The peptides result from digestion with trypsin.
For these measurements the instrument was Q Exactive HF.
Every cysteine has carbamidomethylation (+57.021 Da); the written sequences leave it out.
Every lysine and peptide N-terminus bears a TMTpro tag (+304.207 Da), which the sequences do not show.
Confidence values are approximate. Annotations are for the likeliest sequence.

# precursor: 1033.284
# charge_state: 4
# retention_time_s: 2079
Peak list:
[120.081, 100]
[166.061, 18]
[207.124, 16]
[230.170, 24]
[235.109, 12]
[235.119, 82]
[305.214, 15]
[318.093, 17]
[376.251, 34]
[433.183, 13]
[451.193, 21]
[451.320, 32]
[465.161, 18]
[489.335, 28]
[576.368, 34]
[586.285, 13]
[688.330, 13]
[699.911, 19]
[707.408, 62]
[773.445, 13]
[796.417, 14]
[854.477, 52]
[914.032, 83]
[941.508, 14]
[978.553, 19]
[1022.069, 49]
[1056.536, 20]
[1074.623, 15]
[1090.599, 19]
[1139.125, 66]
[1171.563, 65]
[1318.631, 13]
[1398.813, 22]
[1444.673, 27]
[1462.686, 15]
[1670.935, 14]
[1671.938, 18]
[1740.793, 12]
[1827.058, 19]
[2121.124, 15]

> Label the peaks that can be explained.
ion	m/z
Imm-F	120.081
int. PH-CO	207.124
int. FS	235.109
int. PH	235.119
cleaved tag	305.214
int. SDD	318.093
b1	376.251
int. PHSE	451.193
y1	451.320
int. FSDD	465.161
b2	489.335
b3	576.368
y11²⁺	699.911
b4	707.408
y12²⁺	773.445
b5	854.477
y15²⁺	914.032
b6	941.508
y16²⁺	978.553
y17²⁺	1022.069
b7	1056.536
y8	1074.623
y18²⁺	1090.599
y19²⁺	1139.125
b8	1171.563
b9	1318.631
y11	1398.813
b11-H2O	1444.673
b11	1462.686
b13	1740.793
y15	1827.058

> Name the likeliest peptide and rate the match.
ALSMFSDDFGSFMLPHSEPLAFPARPGGQGNIK - almost certain

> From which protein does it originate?
Heat shock protein beta-7 (Hspb7, P35385), residues 43 to 75.

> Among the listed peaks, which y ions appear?
y1, y8, y11, y12, y15, y16, y17, y18 and y19.

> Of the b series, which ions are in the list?
b1, b2, b3, b4, b5, b6, b7, b8, b9, b11 and b13.

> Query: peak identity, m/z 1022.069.
The peak at m/z 1022.069 comes from y17²⁺, that is, the last 17 residues (SEPLAFPARPGGQGNIK), charge 2+.